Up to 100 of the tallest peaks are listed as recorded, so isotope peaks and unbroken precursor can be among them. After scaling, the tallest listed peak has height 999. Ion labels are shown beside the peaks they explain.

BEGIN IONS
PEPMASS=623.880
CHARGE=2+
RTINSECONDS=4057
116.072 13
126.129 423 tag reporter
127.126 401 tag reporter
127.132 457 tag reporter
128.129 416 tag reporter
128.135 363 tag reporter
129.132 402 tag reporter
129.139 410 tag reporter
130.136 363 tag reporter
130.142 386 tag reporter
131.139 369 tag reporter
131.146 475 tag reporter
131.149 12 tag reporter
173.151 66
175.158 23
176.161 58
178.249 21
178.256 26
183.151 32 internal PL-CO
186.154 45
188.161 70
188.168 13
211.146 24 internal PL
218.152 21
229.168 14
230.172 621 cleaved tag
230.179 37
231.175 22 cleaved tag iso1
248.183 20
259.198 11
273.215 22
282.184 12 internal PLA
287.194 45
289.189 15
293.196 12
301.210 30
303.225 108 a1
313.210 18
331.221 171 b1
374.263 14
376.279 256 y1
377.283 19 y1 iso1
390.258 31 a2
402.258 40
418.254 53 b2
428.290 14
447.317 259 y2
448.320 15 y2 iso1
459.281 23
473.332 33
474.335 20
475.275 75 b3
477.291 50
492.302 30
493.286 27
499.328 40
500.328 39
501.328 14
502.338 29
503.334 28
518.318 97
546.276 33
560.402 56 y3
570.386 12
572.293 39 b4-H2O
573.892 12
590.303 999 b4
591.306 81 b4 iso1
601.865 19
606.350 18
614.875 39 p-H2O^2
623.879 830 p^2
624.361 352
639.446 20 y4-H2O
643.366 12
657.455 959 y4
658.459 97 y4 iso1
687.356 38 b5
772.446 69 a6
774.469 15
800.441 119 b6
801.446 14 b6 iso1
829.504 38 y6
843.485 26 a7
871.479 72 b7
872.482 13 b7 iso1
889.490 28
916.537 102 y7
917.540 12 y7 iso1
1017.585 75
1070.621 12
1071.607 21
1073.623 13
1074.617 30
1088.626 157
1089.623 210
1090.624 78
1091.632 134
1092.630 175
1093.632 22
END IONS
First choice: [TMT6plex]-TSGDPLAK[TMT6plex]
Probability correct: 0.99
Modifications: a TMT 6/10/11-plex tag on the N-terminus and a TMT 6/10/11-plex tag on K8
Chemical formula: C49[13C]8H97N11[15N]2O17
Monoisotopic mass: 1245.7334 Da
Intensity explained: 80%
Protein match: UBA/THIF-type NAD/FAD binding protein (Dhaf_1368, B8G2A6)
Protein positions: 164-171
Organism: Desulfitobacterium hafniense
Order not shown by the fragments: none

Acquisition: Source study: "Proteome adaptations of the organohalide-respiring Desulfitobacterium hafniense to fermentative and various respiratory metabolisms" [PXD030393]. Sample species: Desulfitobacterium hafniense DCB-2. Sample conditions: strain: DCB-2; material: cells; extract: OFF-Gel peptide fraction; fraction: 06. The peptides come from proteins digested with trypsin. Instrument: Orbitrap Fusion Lumos (fragmentation by HCD).